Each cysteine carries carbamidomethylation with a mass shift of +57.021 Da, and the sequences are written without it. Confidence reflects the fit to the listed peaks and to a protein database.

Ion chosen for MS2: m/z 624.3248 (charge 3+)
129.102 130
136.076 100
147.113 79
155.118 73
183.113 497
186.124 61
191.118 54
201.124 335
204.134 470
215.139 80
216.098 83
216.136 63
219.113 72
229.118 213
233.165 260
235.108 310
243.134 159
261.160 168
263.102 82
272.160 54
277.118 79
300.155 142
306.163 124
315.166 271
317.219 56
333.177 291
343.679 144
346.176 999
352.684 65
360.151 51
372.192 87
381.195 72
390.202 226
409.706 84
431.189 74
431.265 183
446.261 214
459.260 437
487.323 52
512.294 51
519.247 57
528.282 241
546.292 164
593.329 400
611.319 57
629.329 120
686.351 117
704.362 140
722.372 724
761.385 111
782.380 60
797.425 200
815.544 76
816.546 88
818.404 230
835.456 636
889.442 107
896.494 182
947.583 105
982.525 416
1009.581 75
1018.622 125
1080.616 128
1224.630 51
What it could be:
* (+26)-VGYISTGGGAFLEFLEGK	90%
Calculated mass: 1869.9513 Da
Mass error: +0.7 ppm
Matched intensity: 78%
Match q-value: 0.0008
Observed mass: 1869.953 Da
Residues whose order the peaks leave open: V1-G2
Peak assignments: 346.176 b3, 722.372 y6, 835.456 y7, 183.113 b2, 204.134 y2, 459.260 b4, 982.525 y8, 593.329 y5, 201.124 int. IS, 333.177 y3, 315.166 y3-H2O, 233.165 int. FL-CO, 528.282 b5-H2O, 818.404 b9, 390.202 int. FLE, 446.261 y4, 431.265 a4, 261.160 int. FL, 546.292 b5, 243.134 int. LE, 300.155 int. LEG, 704.362 b7, 129.102 y1-H2O, 629.329 b6-H2O, 686.351 b7-H2O, 761.385 b8, 889.442 b10, 136.076 Y immonium, 372.192 int. FLE-H2O, 216.098 int. TGG, 215.139 int. LE-CO, 147.113 y1, 277.118 int. EF, 155.118 a2, 219.113 int. AF, 352.684 y6-H2O++, 186.124 y2-H2O, 519.247 int. EFLE, 191.118 int. AF-CO, 1224.630 y12

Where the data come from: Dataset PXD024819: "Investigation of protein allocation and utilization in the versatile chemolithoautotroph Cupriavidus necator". The sample was taken from Cupriavidus necator H16. Experimental condition: strain: H16 (DSM 428); genome: GCA_000009285.2; material: whole cells; setting: chemostat steady state; medium: minimal medium, ammonium limitation (fructose carbon source); dilution rate: 0.20 per hour. Peptides were generated by digestion with trypsin. Spectra were acquired by HCD fragmentation; the instrument was Q Exactive HF.